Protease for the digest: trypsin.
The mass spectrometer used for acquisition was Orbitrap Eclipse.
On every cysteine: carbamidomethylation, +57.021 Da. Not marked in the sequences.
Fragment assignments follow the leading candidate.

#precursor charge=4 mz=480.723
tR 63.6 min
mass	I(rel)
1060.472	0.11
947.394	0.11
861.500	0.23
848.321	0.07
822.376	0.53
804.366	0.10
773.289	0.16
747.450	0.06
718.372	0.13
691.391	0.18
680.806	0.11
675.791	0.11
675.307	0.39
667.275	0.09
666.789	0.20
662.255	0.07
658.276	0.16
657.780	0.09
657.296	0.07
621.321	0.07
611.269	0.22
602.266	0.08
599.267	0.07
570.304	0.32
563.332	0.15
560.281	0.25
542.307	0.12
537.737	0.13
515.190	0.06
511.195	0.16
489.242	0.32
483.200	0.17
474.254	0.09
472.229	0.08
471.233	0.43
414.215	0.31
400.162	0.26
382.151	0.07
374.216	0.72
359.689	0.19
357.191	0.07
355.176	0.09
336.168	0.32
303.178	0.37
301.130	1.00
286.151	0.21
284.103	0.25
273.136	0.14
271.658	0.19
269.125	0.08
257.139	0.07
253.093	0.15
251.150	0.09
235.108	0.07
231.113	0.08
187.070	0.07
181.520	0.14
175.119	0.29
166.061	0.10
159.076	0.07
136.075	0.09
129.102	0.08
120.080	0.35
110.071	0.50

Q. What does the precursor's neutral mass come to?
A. 1918.863 Da, calculated as (m/z − 1.00728) × 4.

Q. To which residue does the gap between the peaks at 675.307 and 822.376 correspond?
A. Subtraction gives 147.069, which matches the residue mass of phenylalanine (F) (147.068).

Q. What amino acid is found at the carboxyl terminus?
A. R, arginine.

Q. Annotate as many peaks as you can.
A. y1+ +R at 175.119 | y2+ +Q at 303.178 | y3+ +A at 374.216 | y4+ +D at 489.242 | y5+ +A at 560.281 | y6+ +D at 675.307 | y7+ +F at 822.376 | y9++ +DH at 537.737 | y10++ +F at 611.269 | y11++ +E at 675.791 | b2+ +YH at 301.130 | b3+ +L at 414.215 | b4+ +G at 471.233 | b5+ +V at 570.304 | b11++ at 680.806 | y2-NH3+ at 286.151 | y3-NH3+ at 357.191 | y6-H2O+ at 657.296 | y6-NH3+ at 658.276 | y7-H2O+ at 804.366 | y10-H2O++ at 602.266 | y11-H2O++ at 666.789 | y11-NH3++ at 667.275 | a2+ at 273.136 | a5+ at 542.307 | internal DA-CO at 159.076 | internal DA at 187.070 | internal HL at 251.150 | internal DH at 253.093 | internal FDH at 400.162 | internal DHFD at 515.190 | Imm-H at 110.071 | Imm-F at 120.080 | Imm-Y at 136.075

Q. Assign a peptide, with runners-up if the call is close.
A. YHLGVEFDHFDADAQR, 0.99

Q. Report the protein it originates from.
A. 2-oxoglutarate dehydrogenase, mitochondrial (TGME49_244200, S8F732), residues 421 to 436.